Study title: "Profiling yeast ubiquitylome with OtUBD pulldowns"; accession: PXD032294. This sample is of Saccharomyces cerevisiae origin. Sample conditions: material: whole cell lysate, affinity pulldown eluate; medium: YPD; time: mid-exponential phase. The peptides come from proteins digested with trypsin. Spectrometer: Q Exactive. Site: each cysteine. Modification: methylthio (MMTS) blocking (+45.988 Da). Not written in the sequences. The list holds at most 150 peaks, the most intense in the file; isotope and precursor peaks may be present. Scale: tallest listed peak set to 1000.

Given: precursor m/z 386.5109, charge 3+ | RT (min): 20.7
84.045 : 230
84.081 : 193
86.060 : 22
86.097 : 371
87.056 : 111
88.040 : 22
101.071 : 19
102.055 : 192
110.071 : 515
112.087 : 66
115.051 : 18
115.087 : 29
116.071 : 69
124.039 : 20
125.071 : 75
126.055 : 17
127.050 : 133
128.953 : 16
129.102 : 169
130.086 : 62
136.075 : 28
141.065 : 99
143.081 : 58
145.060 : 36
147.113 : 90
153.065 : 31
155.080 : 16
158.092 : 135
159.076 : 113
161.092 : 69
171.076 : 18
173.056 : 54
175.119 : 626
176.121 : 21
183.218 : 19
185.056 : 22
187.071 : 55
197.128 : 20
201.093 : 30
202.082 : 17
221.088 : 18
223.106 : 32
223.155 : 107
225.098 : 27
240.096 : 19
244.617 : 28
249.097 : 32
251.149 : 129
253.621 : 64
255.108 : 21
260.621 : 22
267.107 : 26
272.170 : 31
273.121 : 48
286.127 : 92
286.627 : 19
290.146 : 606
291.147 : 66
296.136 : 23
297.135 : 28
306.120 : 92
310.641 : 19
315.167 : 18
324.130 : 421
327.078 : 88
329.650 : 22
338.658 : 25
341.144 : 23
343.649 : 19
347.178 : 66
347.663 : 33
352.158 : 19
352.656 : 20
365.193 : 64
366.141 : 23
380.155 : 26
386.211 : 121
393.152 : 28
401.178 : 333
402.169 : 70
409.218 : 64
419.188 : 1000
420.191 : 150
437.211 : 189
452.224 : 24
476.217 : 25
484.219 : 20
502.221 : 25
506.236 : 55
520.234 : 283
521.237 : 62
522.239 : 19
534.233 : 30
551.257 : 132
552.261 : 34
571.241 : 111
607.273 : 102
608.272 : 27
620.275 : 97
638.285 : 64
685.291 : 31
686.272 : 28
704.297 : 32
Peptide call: GEHINSTEDR - 0.99
Modifications: none
Chemical formula: C45H72N16O20
Calculated mass: 1156.5109 Da
Mass error: -0.0 ppm
Share of listed intensity explained: 72%
Bonds covered: 8 of 9
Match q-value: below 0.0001
From protein: Glucose-6-phosphate isomerase (PGI1, P12709)
Residues: 96-105
Organism: Saccharomyces cerevisiae
Precursor neutral mass: 1156.511 Da
Assignments: 84.05 E-H2O immonium, 86.10 L/I immonium, 87.06 N immonium, 88.04 D immonium, 102.06 E immonium, 110.07 H immonium, 112.09 R-NH3 immonium, 158.09 y1-NH3, 159.08 a2, 175.12 y1, 176.12 y1 isotope, 187.07 b2, 201.09 y3-H2O++, 202.08 int(NS), 223.16 int(HI-CO), 249.10 int(EH-H2O), 251.15 int(HI), 260.62 y4++, 267.11 int(EH), 273.12 y2-NH3, 290.15 y2, 291.15 y2 isotope, 296.14 a3, 306.12 b3-H2O, 310.64 b6-H2O++, 315.17 int(INS), 324.13 b3, 365.19 int(HIN), 401.18 y3-H2O, 409.22 a4, 419.19 y3, 420.19 y3 isotope, 437.21 b4, 452.22 int(HINS), 502.22 y4-H2O, 520.23 y4, 521.24 y4 isotope, 522.24 y4 2nd isotope, 534.23 b5-NH3, 551.26 b5, 552.26 b5 isotope, 607.27 y5, 608.27 y5 isotope, 620.28 b6-H2O, 638.29 b6